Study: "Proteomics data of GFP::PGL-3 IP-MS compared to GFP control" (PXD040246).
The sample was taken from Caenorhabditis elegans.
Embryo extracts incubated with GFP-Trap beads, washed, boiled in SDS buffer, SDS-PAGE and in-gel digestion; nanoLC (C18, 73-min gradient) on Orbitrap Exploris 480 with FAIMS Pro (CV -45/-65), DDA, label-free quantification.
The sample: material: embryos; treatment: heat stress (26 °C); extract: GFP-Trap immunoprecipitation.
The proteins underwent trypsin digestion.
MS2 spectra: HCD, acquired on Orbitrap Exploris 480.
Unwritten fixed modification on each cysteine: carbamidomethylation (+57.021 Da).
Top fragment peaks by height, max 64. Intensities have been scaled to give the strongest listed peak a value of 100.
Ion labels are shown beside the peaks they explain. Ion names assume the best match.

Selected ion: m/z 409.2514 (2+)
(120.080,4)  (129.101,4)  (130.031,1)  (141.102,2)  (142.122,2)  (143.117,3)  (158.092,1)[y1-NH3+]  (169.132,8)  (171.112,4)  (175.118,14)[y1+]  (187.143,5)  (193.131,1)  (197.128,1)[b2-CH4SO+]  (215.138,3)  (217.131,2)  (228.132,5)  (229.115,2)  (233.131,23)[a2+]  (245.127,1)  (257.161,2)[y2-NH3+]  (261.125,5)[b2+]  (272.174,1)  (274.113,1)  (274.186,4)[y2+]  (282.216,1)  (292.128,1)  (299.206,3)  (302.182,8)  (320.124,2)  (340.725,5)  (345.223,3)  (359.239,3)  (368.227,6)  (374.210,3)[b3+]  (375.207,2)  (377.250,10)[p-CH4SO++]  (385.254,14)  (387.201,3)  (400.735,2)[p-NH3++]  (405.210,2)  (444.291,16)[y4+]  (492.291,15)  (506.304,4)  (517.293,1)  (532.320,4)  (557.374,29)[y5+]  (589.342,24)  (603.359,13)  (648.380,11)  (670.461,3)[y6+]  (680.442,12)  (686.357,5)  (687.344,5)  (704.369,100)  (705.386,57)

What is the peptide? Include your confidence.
{"M[Oxidation]ILGIVR": "very high, 99%"}

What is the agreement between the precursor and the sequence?
The deviation from the calculated m/z of 409.2518 is -1.1 ppm.

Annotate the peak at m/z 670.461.
m/z 670.461 corresponds to y6+, i.e. the last 6 residues (ILGIVR), charge 1+.

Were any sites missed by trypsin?
Missed cleavages: none.

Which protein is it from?
DNA replication licensing factor MCM7 (mcm-7, O16297), residues 615 to 621.